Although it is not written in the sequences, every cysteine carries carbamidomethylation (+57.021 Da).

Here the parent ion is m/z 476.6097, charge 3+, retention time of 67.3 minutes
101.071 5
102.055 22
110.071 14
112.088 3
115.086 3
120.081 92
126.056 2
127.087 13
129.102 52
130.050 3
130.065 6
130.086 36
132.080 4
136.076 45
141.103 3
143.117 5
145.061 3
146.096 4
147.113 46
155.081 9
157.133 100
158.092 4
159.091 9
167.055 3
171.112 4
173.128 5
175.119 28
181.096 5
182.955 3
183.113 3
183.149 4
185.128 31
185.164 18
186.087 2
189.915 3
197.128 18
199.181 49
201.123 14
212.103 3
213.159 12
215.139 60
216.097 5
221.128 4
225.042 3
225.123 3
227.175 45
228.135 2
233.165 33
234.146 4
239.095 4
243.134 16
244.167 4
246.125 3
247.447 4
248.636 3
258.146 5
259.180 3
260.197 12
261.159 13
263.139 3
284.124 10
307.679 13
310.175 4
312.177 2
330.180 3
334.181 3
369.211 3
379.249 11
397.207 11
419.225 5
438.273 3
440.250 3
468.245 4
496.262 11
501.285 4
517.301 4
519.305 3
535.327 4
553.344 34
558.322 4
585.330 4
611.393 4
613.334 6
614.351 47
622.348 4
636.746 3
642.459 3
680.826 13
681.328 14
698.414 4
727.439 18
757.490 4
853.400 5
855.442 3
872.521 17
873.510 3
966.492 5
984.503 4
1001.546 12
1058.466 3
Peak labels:
- 102.055: E immonium
- 112.088: R-NH3 immonium
- 129.102: y1-H2O
- 130.086: y1-NH3
- 147.113: y1
- 157.133: a2
- 185.128: b2
- 260.197: y2
- 379.249: y6++
- 501.285: y8++
- 622.348: y10++
- 757.490: y6
- 872.521: y7
Potential peptides:
1) ALELEN[Deamidated]DRLLLK: near certain
Calculated mass: 1426.8031 Da; Error: +2.9 ppm; Cleavages seen: 6 of 11; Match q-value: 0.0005; From protein: Lamin-B2 (LMNB2, Q03252); Residues: 66-77; Species: Homo sapiens

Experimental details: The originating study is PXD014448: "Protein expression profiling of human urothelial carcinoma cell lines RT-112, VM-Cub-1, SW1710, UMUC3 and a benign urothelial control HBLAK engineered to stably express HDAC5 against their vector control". Sample organism: Homo sapiens. Cells lysed in urea/thiourea/CHAPS buffer, proteins stacked in acrylamide gel, in-gel trypsin digestion; label-free LC-MS on Ultimate 3000 RSLC with 2 h gradient and Q Exactive Plus, data-dependent top10; MaxQuant LFQ. The sample: strain: HBLAK; material: cultured cells; genotype: empty vector control; health: benign urothelial; medium: CnT-Prime epithelial culture medium. Digestion protease: trypsin. Fragmentation was carried out by HCD.